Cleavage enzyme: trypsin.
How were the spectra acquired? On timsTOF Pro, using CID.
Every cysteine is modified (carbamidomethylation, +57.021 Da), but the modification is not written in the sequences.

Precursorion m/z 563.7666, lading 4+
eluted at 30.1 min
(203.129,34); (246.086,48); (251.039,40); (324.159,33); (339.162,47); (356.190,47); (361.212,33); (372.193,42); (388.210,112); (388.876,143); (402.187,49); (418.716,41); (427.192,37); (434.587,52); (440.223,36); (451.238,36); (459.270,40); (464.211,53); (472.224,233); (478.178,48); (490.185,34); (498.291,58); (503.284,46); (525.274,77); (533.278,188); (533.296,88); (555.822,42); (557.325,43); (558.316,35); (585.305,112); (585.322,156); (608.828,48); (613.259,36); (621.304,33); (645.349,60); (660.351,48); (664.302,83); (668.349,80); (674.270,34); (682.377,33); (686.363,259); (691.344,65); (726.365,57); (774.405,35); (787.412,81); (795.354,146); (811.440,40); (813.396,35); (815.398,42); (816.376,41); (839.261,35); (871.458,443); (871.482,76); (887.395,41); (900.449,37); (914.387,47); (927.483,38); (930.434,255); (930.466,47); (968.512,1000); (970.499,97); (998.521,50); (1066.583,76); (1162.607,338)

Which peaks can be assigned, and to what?
m/z 324.159: int PPE
m/z 361.212: y(3)
m/z 388.210: y(10)+++
m/z 472.224: b(4)
m/z 498.291: y(4)
m/z 533.278: y(9)++
m/z 585.305: b(5)
m/z 645.349: y(5)
m/z 668.349: b(6)-H2O
m/z 686.363: b(6)
m/z 774.405: y(6)
m/z 795.354: b(14)-H2O++
m/z 815.398: b(7)
m/z 871.458: y(7)
m/z 930.434: b(8)
m/z 968.512: y(8)
m/z 1162.607: y(10)

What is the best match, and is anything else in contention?
RDEAITEDCPPPPEFHSVR
How sure: near certain